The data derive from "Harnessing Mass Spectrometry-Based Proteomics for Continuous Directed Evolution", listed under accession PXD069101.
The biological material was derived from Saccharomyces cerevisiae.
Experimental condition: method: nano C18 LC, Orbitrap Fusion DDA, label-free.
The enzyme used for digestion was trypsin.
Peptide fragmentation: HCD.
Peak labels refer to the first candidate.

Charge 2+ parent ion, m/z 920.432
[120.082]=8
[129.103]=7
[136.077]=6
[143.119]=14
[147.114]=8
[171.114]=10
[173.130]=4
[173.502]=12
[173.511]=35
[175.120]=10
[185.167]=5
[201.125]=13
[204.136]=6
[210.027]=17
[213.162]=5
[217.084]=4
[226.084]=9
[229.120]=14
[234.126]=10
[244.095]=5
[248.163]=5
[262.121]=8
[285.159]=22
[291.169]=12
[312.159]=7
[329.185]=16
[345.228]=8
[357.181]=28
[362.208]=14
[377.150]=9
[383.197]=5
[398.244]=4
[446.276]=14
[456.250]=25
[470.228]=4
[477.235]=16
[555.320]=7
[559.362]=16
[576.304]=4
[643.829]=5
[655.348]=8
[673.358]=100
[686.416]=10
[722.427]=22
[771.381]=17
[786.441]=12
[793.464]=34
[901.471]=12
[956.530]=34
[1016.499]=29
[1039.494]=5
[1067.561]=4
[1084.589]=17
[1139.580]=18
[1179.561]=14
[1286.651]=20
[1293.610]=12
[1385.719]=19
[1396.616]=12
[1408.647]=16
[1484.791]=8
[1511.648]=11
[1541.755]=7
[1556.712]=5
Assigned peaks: y1 +K at 147.114, y2 +G at 204.136, y3 +S at 291.169, y4 +A at 362.208, y5 +D at 477.235, y6 +V at 576.304, y7 +P at 673.358, y8 +I at 786.441, y9 +D at 901.471, y10 +D at 1016.499, y11 +Y at 1179.561, y12 +N at 1293.610, y13 +D at 1408.647, b2 +GI at 171.114, b3 +N at 285.159, y1-H2O at 129.103, y7-H2O at 655.348, a2 at 143.119, internal-PVD at 312.159, internal-NFD at 377.150, internal-PVDA at 383.197, internal-PVDAS at 470.228, imm. F at 120.082, imm. Y at 136.077
Sequences that fit: {"GINFDNYDDIPVDASGK": 0.99}
PTMs: none
Molecular formula: C80H118N20O30
Explained intensity: 40%
Backbone bonds with an ion: 15 of 16
Specificity: one end was not made by the enzyme
Stretches of unproven order: G1-I2